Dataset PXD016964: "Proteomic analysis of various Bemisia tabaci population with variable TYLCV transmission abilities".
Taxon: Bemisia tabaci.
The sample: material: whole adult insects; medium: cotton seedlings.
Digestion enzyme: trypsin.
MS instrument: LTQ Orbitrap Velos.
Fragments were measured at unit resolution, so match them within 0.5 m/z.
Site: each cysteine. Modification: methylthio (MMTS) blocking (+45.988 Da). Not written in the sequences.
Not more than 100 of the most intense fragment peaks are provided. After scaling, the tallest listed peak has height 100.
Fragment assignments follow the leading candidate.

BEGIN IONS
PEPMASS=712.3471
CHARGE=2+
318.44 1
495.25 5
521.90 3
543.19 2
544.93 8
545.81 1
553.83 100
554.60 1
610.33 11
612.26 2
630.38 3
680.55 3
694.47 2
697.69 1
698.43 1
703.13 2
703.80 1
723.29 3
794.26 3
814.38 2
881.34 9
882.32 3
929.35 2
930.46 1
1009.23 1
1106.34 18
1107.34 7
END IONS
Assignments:
- 553.83: y10 2+
- 1106.34: y10
- 610.33: y5 or y11 2+
- 881.34: y8
- 544.93: y10-H2O 2+
- 1107.34: y10 M+1
- 495.25: y4
- 630.38: b6
- 723.29: y6
- 794.26: y7
- 882.32: y8 M+1
- 929.35: b9
- 814.38: b8
- 612.26: b6-H2O
- 930.46: b9 M+1
Possible identities:
#1 FGIPQSAIDSM[Oxidation]NK	99%
Modified residues: oxidation on M11
Formula: C61H98N16O21S
Theoretical neutral mass: 1422.6813 Da
Matched intensity: 90%
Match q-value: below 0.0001
Protein: Isocitrate dehydrogenase [NAD] subunit, mitochondrial (BEMITA_LOCUS4779, A0A9P0A730)
Residues: 70-82
Protein's organism: Bemisia tabaci
Measured neutral mass: 1422.680 Da